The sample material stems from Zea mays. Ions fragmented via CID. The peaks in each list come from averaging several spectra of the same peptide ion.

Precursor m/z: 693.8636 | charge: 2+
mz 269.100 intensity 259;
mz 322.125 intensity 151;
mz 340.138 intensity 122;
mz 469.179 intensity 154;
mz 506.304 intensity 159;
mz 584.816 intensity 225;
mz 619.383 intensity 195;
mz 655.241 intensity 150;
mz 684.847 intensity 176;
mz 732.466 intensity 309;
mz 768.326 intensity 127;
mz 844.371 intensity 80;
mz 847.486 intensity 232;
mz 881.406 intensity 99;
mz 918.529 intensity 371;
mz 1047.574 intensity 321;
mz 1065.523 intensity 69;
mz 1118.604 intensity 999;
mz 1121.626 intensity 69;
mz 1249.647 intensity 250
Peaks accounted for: {"y10": 1118.604, "y8": 918.529, "y9": 1047.574, "y6": 732.466, "b2": 269.100, "y11": 1249.647, "y7": 847.486, "y5": 619.383, "prec-H2O++": 684.847, "y4": 506.304, "b4": 469.179, "b3-H2O": 322.125, "b6": 655.241, "b7": 768.326, "b3": 340.138, "b8": 881.406, "b10": 1065.523}
Leading candidate: HMAEADLLALFR
Reliability: 99%
Modified residues: none | Molecular formula: C62H99N17O17S | Order not fixed by the main ion series: A9-L10, F11-R12